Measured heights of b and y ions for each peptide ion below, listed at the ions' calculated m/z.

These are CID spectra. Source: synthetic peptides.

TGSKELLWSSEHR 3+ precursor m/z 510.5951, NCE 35
```text
- m/z=156.593 int=0.030 label=y2^2
- m/z=159.076 int=0.170 label=b2
- m/z=175.119 int=0.050 label=y1
- m/z=246.108 int=0.020 label=b3
- m/z=264.630 int=0.050 label=y4^2
- m/z=308.669 int=0.260 label=b6^2
- m/z=312.178 int=0.180 label=y2
- m/z=365.211 int=0.060 label=b7^2
- m/z=374.203 int=0.020 label=b4
- m/z=401.186 int=0.400 label=y6^2
- m/z=441.220 int=0.160 label=y3
- m/z=457.728 int=0.050 label=y7^2
- m/z=458.250 int=0.280 label=b8^2
- m/z=501.766 int=0.270 label=b9^2
- m/z=503.246 int=0.080 label=b5
- m/z=528.253 int=0.500 label=y4
- m/z=545.282 int=0.010 label=b10^2
- m/z=578.791 int=0.040 label=y9^2
- m/z=609.804 int=0.060 label=b11^2
- m/z=615.284 int=1.000 label=y5
- m/z=616.330 int=0.500 label=b6
- m/z=642.838 int=0.040 label=y10^2
- m/z=678.333 int=0.080 label=b12^2
- m/z=686.354 int=0.180 label=y11^2
- m/z=714.865 int=0.210 label=y12^2
- m/z=729.414 int=0.860 label=b7
- m/z=801.364 int=0.270 label=y6
- m/z=915.493 int=0.140 label=b8
- m/z=1002.525 int=0.030 label=b9
- m/z=1218.600 int=0.010 label=b11
```

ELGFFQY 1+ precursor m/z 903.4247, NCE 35
```text
- m/z=310.140 int=0.125 label=y2
- m/z=447.224 int=0.094 label=b4
- m/z=457.208 int=0.448 label=y3
- m/z=594.292 int=0.458 label=b5
- m/z=604.277 int=0.062 label=y4
- m/z=661.298 int=0.240 label=y5
- m/z=722.351 int=1.000 label=b6
- m/z=774.382 int=0.031 label=y6
```

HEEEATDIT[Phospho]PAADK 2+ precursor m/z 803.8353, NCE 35
```text
- m/z=262.140 int=0.060 label=y2
- m/z=267.109 int=0.140 label=b2
- m/z=333.177 int=0.100 label=y3
- m/z=396.151 int=0.060 label=b3
- m/z=404.214 int=0.040 label=y4
- m/z=406.656 int=0.020 label=b7^2
- m/z=455.700 int=0.020 label=y8^2
- m/z=501.267 int=1.000 label=y5
- m/z=525.194 int=0.110 label=b4
- m/z=541.742 int=0.030 label=y10^2
- m/z=553.706 int=0.020 label=b9^2
- m/z=596.231 int=0.150 label=b5
- m/z=602.232 int=0.030 label=b10^2
- m/z=637.750 int=0.020 label=b11^2
- m/z=670.784 int=0.030 label=y12^2
- m/z=673.269 int=0.030 label=b12^2
- m/z=682.281 int=0.220 label=y6
- m/z=697.279 int=0.370 label=b6
- m/z=735.306 int=0.020 label=y13^2
- m/z=795.365 int=0.640 label=y7
- m/z=812.306 int=0.250 label=b7
- m/z=910.392 int=0.090 label=y8
- m/z=925.390 int=0.290 label=b8
- m/z=1011.439 int=0.160 label=y9
- m/z=1082.477 int=0.070 label=y10
- m/z=1106.404 int=0.030 label=b9
- m/z=1211.519 int=0.040 label=y11
- m/z=1274.494 int=0.040 label=b11
- m/z=1340.562 int=0.090 label=y12
- m/z=1345.531 int=0.060 label=b12
- m/z=1460.558 int=0.070 label=b13
- m/z=1469.604 int=0.030 label=y13
```

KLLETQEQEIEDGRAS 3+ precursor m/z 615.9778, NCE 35
```text
- m/z=317.643 int=0.030 label=y6^2
- m/z=333.188 int=0.020 label=y3
- m/z=355.270 int=0.060 label=b3
- m/z=374.185 int=0.120 label=y7^2
- m/z=390.210 int=0.250 label=y4
- m/z=421.735 int=0.040 label=b7^2
- m/z=438.707 int=0.030 label=y8^2
- m/z=484.313 int=0.160 label=b4
- m/z=485.764 int=0.100 label=b8^2
- m/z=502.736 int=0.040 label=y9^2
- m/z=505.237 int=0.520 label=y5
- m/z=550.285 int=0.540 label=b9^2
- m/z=567.257 int=0.040 label=y10^2
- m/z=585.361 int=0.080 label=b5
- m/z=606.827 int=0.360 label=b10^2
- m/z=631.286 int=0.020 label=y11^2
- m/z=634.279 int=1.000 label=y6
- m/z=671.348 int=0.440 label=b11^2
- m/z=681.810 int=0.130 label=y12^2
- m/z=713.419 int=0.080 label=b6
- m/z=728.862 int=0.200 label=b12^2
- m/z=746.332 int=0.070 label=y13^2
- m/z=747.363 int=0.270 label=y7
- m/z=757.373 int=0.050 label=b13^2
- m/z=802.874 int=0.040 label=y14^2
- m/z=835.423 int=0.310 label=b14^2
- m/z=842.462 int=0.090 label=b7
- m/z=859.416 int=0.120 label=y15^2
- m/z=870.942 int=0.320 label=b15^2
- m/z=876.406 int=0.110 label=y8
- m/z=970.520 int=0.070 label=b8
- m/z=1099.563 int=0.180 label=b9
- m/z=1212.647 int=0.030 label=b10
```

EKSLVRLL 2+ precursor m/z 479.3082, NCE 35
```text
- m/z=258.145 int=0.045 label=b2
- m/z=401.287 int=0.364 label=y3
- m/z=413.761 int=0.136 label=b7^2
- m/z=414.787 int=0.182 label=y7^2
- m/z=500.355 int=0.318 label=y4
- m/z=613.440 int=0.227 label=y5
- m/z=700.472 int=1.000 label=y6
```

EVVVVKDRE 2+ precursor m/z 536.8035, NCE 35
```text
- m/z=229.118 int=0.210 label=b2
- m/z=274.145 int=0.010 label=y4^2
- m/z=304.162 int=0.210 label=y2
- m/z=323.680 int=0.060 label=y5^2
- m/z=328.187 int=0.240 label=b3
- m/z=373.214 int=0.180 label=y6^2
- m/z=385.226 int=0.030 label=b7^2
- m/z=419.188 int=0.220 label=y3
- m/z=422.748 int=1.000 label=y7^2
- m/z=427.255 int=0.220 label=b4
- m/z=463.277 int=0.190 label=b8^2
- m/z=472.282 int=0.280 label=y8^2
- m/z=526.324 int=0.090 label=b5
- m/z=547.283 int=0.450 label=y4
- m/z=646.352 int=0.720 label=y5
- m/z=654.419 int=0.010 label=b6
- m/z=745.420 int=0.510 label=y6
- m/z=769.445 int=0.110 label=b7
- m/z=844.489 int=0.340 label=y7
```

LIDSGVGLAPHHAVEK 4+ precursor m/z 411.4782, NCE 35
```text
- m/z=147.113 int=0.020 label=y1
- m/z=227.175 int=0.100 label=b2
- m/z=273.149 int=0.020 label=y7^3
- m/z=292.164 int=0.010 label=y5^2
- m/z=296.828 int=0.040 label=y8^3
- m/z=334.522 int=0.080 label=y9^3
- m/z=342.202 int=0.030 label=b3
- m/z=353.530 int=0.810 label=y10^3
- m/z=360.693 int=0.110 label=y6^2
- m/z=375.224 int=0.020 label=y3
- m/z=386.552 int=0.080 label=y11^3
- m/z=399.884 int=0.210 label=b12^3
- m/z=405.560 int=0.060 label=y12^3
- m/z=429.234 int=0.010 label=b4
- m/z=434.570 int=0.030 label=y13^3
- m/z=444.738 int=0.320 label=y8^2
- m/z=446.261 int=0.030 label=y4
- m/z=472.913 int=0.370 label=y14^3
- m/z=486.256 int=0.370 label=b5
- m/z=499.600 int=0.030 label=b15^3
- m/z=501.280 int=0.130 label=y9^2
- m/z=510.607 int=0.080 label=y15^3
- m/z=529.791 int=0.950 label=y10^2
- m/z=530.793 int=1.000 label=b11^2
- m/z=579.325 int=0.060 label=y11^2
- m/z=583.320 int=0.090 label=y5
- m/z=585.324 int=0.130 label=b6
- m/z=607.836 int=0.150 label=y12^2
- m/z=642.346 int=0.110 label=b7
- m/z=651.352 int=0.030 label=y13^2
- m/z=755.430 int=0.050 label=b8
```

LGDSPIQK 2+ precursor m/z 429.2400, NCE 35
```text
- m/z=147.113 int=0.130 label=y1
- m/z=171.113 int=0.330 label=b2
- m/z=275.171 int=0.070 label=y2
- m/z=286.140 int=0.230 label=b3
- m/z=344.187 int=0.040 label=y6^2
- m/z=373.172 int=0.170 label=b4
- m/z=388.255 int=0.020 label=y3
- m/z=470.225 int=0.010 label=b5
- m/z=485.308 int=0.350 label=y4
- m/z=572.340 int=0.430 label=y5
- m/z=583.309 int=0.070 label=b6
- m/z=687.367 int=1.000 label=y6
- m/z=711.367 int=0.230 label=b7
- m/z=744.389 int=0.870 label=y7
```

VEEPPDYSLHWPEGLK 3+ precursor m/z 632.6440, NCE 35
```text
- m/z=229.118 int=0.100 label=b2
- m/z=358.161 int=0.060 label=b3
- m/z=533.788 int=0.030 label=y9^2
- m/z=615.319 int=0.050 label=y10^2
- m/z=672.833 int=0.010 label=y11^2
- m/z=721.359 int=0.090 label=y12^2
- m/z=769.886 int=1.000 label=y13^2
- m/z=834.407 int=0.740 label=y14^2
- m/z=898.928 int=0.110 label=y15^2
```

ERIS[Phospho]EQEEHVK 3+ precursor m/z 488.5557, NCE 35
```text
- m/z=246.181 int=0.010 label=y2
- m/z=321.166 int=0.010 label=y5^2
- m/z=385.196 int=0.020 label=y6^2
- m/z=449.717 int=1.000 label=y7^2
- m/z=476.692 int=0.080 label=b7^2
- m/z=512.283 int=0.020 label=y4
- m/z=641.325 int=0.040 label=y5
- m/z=659.277 int=0.020 label=b10^2
```

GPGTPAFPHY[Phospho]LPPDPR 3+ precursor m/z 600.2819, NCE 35
```text
- m/z=175.119 int=0.020 label=y1
- m/z=272.172 int=0.570 label=y2
- m/z=313.151 int=0.060 label=b4
- m/z=469.213 int=0.030 label=y7^2
- m/z=481.241 int=0.040 label=b6
- m/z=537.742 int=0.040 label=y8^2
- m/z=553.229 int=0.020 label=b10^2
- m/z=581.304 int=0.110 label=y5
- m/z=586.268 int=0.040 label=y9^2
- m/z=609.771 int=0.030 label=b11^2
- m/z=628.309 int=0.020 label=b7
- m/z=658.297 int=0.030 label=b12^2
- m/z=659.803 int=0.030 label=y10^2
- m/z=695.321 int=0.020 label=y11^2
- m/z=743.848 int=0.280 label=y12^2
- m/z=764.337 int=1.000 label=b14^2
- m/z=822.882 int=0.050 label=y14^2
- m/z=1218.534 int=0.100 label=b11
```

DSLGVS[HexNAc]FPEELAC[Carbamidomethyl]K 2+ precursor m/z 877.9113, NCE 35
```text
- m/z=373.172 int=0.010 label=b4
- m/z=378.181 int=0.010 label=y3
- m/z=472.240 int=0.070 label=b5
- m/z=491.265 int=0.010 label=y4
- m/z=776.882 int=1.000 label=y12^2
- m/z=846.403 int=0.150 label=y7
- m/z=993.471 int=0.080 label=y8
- m/z=1283.582 int=0.030 label=y9
- m/z=1552.756 int=0.390 label=y12
```